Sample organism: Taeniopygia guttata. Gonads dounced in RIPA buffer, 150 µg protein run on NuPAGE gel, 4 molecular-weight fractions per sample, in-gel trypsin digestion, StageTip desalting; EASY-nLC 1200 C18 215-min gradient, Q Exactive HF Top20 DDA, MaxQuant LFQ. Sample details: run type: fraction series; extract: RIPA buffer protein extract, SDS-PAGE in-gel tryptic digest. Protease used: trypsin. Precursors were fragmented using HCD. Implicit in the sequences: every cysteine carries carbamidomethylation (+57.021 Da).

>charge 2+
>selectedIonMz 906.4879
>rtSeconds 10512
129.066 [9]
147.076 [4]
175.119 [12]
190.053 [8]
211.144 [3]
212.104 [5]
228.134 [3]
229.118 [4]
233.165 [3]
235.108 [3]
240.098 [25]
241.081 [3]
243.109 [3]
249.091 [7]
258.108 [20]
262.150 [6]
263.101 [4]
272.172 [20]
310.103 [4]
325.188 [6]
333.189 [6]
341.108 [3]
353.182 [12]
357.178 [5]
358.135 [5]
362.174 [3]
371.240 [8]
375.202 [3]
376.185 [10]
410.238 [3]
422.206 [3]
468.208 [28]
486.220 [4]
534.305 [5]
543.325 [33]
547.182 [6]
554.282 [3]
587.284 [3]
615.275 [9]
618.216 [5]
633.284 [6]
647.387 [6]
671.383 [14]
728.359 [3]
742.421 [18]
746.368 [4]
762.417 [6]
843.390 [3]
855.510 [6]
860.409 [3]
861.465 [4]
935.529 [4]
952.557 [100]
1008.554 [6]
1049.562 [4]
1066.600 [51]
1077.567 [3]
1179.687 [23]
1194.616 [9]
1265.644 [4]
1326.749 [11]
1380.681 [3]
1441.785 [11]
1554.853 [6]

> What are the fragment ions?
y1 = 175.119, y2 = 262.150, y3 = 333.189, y5 = 543.325, y6 = 671.383, y7 = 742.421, y8 = 855.510, y9 = 952.557, y10 = 1066.600, y11 = 1179.687, y12 = 1326.749, y13 = 1441.785, y14 = 1554.853, b2 = 258.108, b4 = 486.220, b5 = 633.284, b6 = 746.368, b7 = 860.409, y9-NH3 = 935.529, y10-NH3 = 1049.562, b2-H2O = 240.098, b2-NH3 = 241.081, b3-H2O = 353.182, b4-H2O = 468.208, b5-H2O = 615.275, b6-H2O = 728.359, b7-NH3 = 843.390, PI internal = 211.144, NP internal = 212.104, LN internal = 228.134, LD internal = 229.118, DF-CO internal = 235.108, DF internal = 263.101, LNP internal = 325.188, QLD internal = 357.178, FLN internal = 375.202, LDF internal = 376.185, PIAQ internal = 410.238

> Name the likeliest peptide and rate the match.
1. EQLDFLNPIAQPLASR, 99%